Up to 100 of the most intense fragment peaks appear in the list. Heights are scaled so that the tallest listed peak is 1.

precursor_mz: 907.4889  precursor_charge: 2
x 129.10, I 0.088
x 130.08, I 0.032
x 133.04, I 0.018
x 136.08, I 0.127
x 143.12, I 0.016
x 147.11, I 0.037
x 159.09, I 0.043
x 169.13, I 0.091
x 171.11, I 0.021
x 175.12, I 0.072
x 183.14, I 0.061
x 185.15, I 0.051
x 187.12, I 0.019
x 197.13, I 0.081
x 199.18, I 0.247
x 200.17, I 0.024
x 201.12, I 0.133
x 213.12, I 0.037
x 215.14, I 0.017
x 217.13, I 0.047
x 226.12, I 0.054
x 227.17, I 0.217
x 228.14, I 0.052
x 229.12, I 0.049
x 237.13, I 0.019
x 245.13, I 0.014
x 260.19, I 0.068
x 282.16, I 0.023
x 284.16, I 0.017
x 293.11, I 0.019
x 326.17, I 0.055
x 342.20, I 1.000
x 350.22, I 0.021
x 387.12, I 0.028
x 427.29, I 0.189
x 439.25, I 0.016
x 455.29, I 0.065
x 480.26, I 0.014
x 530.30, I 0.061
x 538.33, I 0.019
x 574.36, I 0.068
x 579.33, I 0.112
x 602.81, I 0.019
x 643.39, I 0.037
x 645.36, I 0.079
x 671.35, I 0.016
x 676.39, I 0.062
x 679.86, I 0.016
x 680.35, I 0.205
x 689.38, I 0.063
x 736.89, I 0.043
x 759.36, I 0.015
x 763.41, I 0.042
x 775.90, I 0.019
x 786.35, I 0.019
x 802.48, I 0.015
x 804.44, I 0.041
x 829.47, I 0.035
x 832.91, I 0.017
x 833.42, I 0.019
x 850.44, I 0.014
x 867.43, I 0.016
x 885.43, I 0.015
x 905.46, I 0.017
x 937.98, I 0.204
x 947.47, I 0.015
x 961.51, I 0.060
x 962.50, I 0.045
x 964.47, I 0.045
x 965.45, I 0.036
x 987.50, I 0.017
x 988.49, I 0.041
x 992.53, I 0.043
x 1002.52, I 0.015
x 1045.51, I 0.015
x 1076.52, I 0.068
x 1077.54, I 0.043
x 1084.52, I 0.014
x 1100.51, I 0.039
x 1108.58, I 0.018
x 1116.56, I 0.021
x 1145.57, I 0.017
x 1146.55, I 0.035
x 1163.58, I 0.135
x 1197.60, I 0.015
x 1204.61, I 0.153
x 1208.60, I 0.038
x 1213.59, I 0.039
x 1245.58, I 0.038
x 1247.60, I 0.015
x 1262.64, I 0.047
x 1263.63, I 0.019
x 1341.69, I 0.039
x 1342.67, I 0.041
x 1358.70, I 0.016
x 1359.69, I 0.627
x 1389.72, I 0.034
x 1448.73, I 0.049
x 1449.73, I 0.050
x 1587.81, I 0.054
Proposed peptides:
  LIDIPVSNC[+57.0215]LN[+0.9840]SNILK (95%)
PTMs: carbamidomethylation on C9 and deamidation on N11
Formula: C79H136N20O26S
Monoisotopic mass: 1812.9655 Da
Share of listed intensity explained: 53%
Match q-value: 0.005
Residues the ladder does not order: S12-L15
Interpreted peaks: 133.04 [imm(C(cam))], 147.11 [y1], 197.13 [PV internal], 201.12 [ID-CO internal], 227.17 [b2], 229.12 [ID internal], 284.16 [PVS internal], 326.17 [DIP internal], 342.20 [b3], 427.29 [a4], 439.25 [IDIP internal], 455.29 [b4], 574.36 [y5], 671.35 [y12-H2O++], 680.35 [y12++], 689.38 [y6], 736.89 [y13++], 802.48 [y7], 962.50 [y8], 1076.52 [y9], 1108.58 [b10-NH3], 1145.57 [y10-H2O], 1146.55 [y10-NH3], 1163.58 [y10], 1262.64 [y11], 1341.69 [y12-H2O], 1342.67 [y12-NH3], 1359.69 [y12], 1587.81 [y14]

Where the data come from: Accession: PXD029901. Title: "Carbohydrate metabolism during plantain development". The specimen is from Musa AAB Group. Lyophilized fruit pulp; phenol extraction with ammonium acetate precipitation; 20 µg protein trypsin digested, C18 spin column cleanup; Ultimate 3000 UPLC with Q Exactive Orbitrap; label-free quantification in Progenesis with Mascot search. Conditions of this sample: material: fruit pulp; extract: phenol extraction, ammonium acetate precipitation, tryptic digest. The protein sample was treated with trypsin for digestion. MS/MS acquired on Q Exactive.